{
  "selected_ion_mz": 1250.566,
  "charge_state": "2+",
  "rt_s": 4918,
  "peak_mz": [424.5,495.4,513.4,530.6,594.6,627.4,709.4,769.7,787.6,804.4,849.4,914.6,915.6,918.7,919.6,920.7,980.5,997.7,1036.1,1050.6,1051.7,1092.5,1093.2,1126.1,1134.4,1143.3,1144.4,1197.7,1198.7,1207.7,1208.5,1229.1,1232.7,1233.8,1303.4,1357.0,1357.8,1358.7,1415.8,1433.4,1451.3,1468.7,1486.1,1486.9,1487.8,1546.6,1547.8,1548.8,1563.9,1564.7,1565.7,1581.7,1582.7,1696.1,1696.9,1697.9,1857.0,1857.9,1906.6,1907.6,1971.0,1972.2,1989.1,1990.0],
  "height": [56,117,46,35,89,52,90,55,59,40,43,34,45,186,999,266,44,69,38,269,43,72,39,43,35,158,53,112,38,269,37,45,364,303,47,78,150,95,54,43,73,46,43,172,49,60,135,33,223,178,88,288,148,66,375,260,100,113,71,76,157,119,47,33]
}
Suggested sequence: TNTNVNC[+57.0215]PIEC[+57.0215]FMPLDVQADR[+6.0201]
Estimated confidence: very high
Next best: none
Formula: C97[13C]6H164N30O36S3
Calculated mass: 2499.1288 Da
Bonds covered: 13 of 20
Species: Mus musculus
Measured neutral mass: 2499.117 Da
Order not shown by the fragments: T1-N2, N4-V5, P8-I9, P14-L15, Q18-R21
Peak assignments: y4+ (495.4) | y5+ +V (594.6) | y6+ +D (709.4) | y8+ +PL (919.6) | y9+ +M (1050.6) | y10+ +F (1197.7) | y11+ +C[+57.0215] (1357.8) | y12+ +E (1486.9) | y14+ +PI (1696.9) | y15+ +C[+57.0215] (1857.0) | y16+ +N (1971.0) | y18++ +NV (1092.5) | y19++ +T (1143.3) | b7+ (804.4) | b13+ (1581.7) | y12-H2O+ (1468.7) | b5-NH3+ (513.4) | b6-NH3+ (627.4) | b17-NH3+ (1989.1) | y8+ isotope (920.7) | y9+ isotope (1051.7) | y10+ isotope (1198.7) | y11+ isotope (1358.7) | y12+ isotope (1487.8) | b13+ isotope (1582.7) | y14+ isotope (1697.9) | y15+ isotope (1857.9) | y16+ isotope (1972.2) | b17-NH3+ isotope (1990.0)

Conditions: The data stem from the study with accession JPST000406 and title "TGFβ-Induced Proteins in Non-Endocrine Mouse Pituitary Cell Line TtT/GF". The biological material was derived from Mus musculus. Sample conditions: strain: TtT/GF; material: cultured cells; silac mix: vehicle (light) and TGFβ (heavy); fraction: fraction 2. Peptides were produced with trypsin as the protease. The instrument used was LTQ Orbitrap. Low-resolution MS/MS; allow 0.5 m/z on fragment masses.